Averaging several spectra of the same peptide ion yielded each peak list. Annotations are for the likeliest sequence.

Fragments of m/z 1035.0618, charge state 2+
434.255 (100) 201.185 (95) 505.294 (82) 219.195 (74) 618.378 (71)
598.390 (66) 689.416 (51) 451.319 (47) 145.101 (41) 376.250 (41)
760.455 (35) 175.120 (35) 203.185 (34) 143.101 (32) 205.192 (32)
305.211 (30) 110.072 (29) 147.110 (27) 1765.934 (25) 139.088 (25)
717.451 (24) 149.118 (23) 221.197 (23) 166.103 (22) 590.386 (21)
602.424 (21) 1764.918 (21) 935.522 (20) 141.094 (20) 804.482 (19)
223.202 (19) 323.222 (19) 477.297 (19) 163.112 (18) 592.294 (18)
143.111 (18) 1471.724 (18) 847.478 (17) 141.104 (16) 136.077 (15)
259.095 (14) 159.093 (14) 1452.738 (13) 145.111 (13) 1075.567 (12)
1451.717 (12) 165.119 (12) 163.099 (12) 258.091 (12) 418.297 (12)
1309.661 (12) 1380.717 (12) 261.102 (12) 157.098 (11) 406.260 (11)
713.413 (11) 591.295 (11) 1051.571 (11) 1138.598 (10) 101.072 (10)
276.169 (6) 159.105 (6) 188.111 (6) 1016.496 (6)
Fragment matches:
451.319	y1
598.390	y2
713.413	y3
1075.567	y7
1309.661	y9
1380.717	y10
1451.717	y11
434.255	b1
505.294	b2
618.378	b3
689.416	b4
760.455	b5
847.478	b6
1051.571	b8
1138.598	b9
1471.724	b12
406.260	a1
477.297	a2
590.386	a3
305.211	cleaved tag
1452.738	y11 isotope
Suggested sequence: (+304.21)-EAIAASFGSFADFK(+304.21)
Match probability: 99%
Bond coverage: 12 of 13
Organism: Escherichia coli
Stretches of unproven order: F10-A11

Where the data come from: Species of origin: Escherichia coli. Which fragmentation method? HCD.